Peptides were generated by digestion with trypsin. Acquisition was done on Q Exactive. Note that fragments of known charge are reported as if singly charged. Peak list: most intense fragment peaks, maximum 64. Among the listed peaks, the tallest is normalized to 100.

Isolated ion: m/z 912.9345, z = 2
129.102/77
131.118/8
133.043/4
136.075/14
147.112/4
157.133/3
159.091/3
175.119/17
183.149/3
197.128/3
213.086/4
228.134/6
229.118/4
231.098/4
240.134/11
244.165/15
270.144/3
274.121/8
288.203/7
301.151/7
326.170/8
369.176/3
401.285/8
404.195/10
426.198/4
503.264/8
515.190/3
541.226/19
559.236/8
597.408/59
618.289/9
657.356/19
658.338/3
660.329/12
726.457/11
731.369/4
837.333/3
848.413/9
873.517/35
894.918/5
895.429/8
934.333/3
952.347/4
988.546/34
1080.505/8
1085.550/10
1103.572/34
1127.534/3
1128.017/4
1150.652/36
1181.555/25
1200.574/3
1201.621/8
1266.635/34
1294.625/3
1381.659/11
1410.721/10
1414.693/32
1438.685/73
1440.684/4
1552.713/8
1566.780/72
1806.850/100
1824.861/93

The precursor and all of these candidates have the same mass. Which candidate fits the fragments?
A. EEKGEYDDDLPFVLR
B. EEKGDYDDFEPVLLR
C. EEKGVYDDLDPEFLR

Option B: EEKGDYDDFEPVLLR.

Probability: 99%
Annotation: 175.119 = y1; 288.203 = y2; 401.285 = y3; 597.408 = y5; 726.457 = y6; 873.517 = y7; 988.546 = y8; 1103.572 = y9; 1266.635 = y10; 1381.659 = y11; 1438.685 = y12; 1566.780 = y13; 848.413 = y14^2+; 559.236 = b5; 837.333 = b7; 952.347 = b8; 369.176 = b3-H2O; 426.198 = b4-H2O; 541.226 = b5-H2O; 934.333 = b8-H2O; 231.098 = a2; 1824.861 = parent; 197.128 = internal-PV; 301.151 = internal-KGD; 326.170 = internal-EPV; 136.075 = immonium Y